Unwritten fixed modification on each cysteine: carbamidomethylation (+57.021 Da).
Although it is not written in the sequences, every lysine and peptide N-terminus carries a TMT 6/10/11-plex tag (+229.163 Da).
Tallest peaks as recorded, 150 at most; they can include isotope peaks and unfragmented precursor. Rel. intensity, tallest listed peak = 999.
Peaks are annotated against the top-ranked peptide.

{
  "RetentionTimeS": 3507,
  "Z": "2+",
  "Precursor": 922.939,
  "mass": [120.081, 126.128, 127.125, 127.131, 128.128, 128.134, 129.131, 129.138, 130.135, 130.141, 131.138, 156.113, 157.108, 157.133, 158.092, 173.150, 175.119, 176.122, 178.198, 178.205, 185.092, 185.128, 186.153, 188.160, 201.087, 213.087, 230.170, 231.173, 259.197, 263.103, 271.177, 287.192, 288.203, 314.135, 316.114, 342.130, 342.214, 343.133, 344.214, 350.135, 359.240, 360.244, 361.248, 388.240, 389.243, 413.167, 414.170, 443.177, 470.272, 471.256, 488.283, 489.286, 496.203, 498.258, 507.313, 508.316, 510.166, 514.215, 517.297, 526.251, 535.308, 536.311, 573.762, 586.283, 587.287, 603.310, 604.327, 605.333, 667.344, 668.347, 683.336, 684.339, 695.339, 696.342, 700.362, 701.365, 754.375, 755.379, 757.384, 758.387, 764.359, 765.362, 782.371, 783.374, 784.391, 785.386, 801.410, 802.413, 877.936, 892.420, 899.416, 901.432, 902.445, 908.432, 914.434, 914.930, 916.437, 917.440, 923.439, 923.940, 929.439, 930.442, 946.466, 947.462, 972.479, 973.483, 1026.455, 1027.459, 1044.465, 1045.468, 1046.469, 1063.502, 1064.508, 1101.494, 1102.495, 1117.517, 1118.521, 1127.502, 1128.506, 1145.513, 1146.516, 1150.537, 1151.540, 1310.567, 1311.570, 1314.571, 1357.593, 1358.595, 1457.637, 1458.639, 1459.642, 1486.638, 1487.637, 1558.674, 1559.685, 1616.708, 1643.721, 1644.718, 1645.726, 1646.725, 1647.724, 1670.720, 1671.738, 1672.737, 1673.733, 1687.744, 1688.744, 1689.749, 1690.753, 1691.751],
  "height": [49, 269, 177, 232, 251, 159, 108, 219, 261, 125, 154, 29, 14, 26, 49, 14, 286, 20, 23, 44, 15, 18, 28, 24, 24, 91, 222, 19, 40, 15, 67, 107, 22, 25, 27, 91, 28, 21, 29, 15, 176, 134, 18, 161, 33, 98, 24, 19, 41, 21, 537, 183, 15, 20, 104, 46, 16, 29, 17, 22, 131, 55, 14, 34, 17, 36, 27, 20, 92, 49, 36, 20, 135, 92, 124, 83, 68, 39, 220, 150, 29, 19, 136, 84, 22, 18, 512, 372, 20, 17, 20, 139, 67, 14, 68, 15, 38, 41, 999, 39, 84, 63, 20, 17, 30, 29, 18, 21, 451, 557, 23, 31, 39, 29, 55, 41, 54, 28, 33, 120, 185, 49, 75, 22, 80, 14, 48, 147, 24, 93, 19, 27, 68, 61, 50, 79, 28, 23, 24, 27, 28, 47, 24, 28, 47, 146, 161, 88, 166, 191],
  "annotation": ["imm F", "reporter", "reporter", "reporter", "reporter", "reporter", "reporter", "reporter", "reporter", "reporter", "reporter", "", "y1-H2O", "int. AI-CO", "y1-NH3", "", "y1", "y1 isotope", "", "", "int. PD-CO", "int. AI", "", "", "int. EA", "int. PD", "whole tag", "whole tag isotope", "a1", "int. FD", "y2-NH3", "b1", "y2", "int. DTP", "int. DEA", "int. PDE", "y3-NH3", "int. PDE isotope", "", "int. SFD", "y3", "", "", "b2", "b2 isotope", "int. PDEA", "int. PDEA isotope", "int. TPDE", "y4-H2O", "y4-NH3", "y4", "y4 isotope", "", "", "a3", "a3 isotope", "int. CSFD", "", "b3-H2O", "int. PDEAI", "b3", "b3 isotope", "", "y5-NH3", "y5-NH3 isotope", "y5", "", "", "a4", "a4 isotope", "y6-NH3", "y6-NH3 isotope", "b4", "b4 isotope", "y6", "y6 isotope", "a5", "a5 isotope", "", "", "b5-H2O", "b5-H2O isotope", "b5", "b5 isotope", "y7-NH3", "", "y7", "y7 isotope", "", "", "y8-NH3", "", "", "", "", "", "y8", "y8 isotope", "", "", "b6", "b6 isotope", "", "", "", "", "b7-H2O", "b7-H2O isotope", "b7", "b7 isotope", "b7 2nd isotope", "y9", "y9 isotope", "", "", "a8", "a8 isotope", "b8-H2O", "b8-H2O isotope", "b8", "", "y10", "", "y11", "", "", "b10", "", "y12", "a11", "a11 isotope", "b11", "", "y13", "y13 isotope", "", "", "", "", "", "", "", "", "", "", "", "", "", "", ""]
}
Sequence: GTFCSFDTPDEAIR
Probability: 0.99
Monoisotopic mass: 1843.8614 Da; Explained intensity: 69%; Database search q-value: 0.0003; Source protein: 4-aminobutyrate aminotransferase, mitochondrial (Abat, P61922); Location: 437-450; Precursor neutral mass: 1843.863 Da; Stretches of unproven order: none

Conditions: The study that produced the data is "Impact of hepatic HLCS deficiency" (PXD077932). Derived from Mus musculus. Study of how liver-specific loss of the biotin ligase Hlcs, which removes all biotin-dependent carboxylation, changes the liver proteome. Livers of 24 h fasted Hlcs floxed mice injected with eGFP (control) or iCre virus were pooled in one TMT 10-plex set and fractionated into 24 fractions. The proteins underwent trypsin digestion. Fragmentation was carried out by HCD, with Orbitrap Fusion Lumos as the instrument.